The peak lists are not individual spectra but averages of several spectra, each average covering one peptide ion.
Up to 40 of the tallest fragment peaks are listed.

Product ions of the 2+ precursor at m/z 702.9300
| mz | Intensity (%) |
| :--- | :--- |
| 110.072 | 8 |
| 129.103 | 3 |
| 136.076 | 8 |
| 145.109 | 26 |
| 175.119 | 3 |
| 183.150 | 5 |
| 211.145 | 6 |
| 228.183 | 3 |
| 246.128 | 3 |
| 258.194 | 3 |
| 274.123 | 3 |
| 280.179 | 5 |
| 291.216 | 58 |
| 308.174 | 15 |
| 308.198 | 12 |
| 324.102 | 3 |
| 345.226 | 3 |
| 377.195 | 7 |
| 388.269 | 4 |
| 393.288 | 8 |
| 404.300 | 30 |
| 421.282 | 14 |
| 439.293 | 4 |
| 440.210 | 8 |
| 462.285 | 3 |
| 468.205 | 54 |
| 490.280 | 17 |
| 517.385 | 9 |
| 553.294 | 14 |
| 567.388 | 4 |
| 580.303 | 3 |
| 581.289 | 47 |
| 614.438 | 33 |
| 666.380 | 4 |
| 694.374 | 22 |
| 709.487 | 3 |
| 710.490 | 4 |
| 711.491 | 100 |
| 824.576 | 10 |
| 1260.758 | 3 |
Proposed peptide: (+144.10)-YC(+57.02)ILPPLIK(+144.10)
Confidence in the match: 99%
Other candidates: n/a
Modifications: an iTRAQ 4-plex tag on the N-terminus, carbamidomethylation on C2 and an iTRAQ 4-plex tag on K9; Elemental formula: C62[13C]6H113N13[15N]2O14S; Theoretical neutral mass: 1403.8454 Da; Explained intensity: 85%; Backbone bonds with an ion: 8 of 8; From protein: High molecular weight rhoptry protein 3 (RhopH3, Q8I395); Position in protein: 156-164; Species: Plasmodium falciparum
Annotated peaks: immonium Y 136.076, whole tag 145.109, internal LP-CO 183.150, internal LP 211.145, internal C(+57.02)I-CO 246.128, internal C(+57.02)I 274.123, a(1)+ 280.179, y(1)+ 291.216, b(1)+ 308.174, internal LPP 308.198, y(2)+ 404.300, internal ILPP 421.282, a(2)+ 440.210, b(2)+ 468.205, y(3)+ 517.385, a(3)+ 553.294, b(3)+ 581.289, y(4)+ 614.438, a(4)+ 666.380, b(4)+ 694.374, y(5)+ 711.491, y(6)+ 824.576

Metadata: This one is from Plasmodium falciparum. Fragment ions were generated by HCD.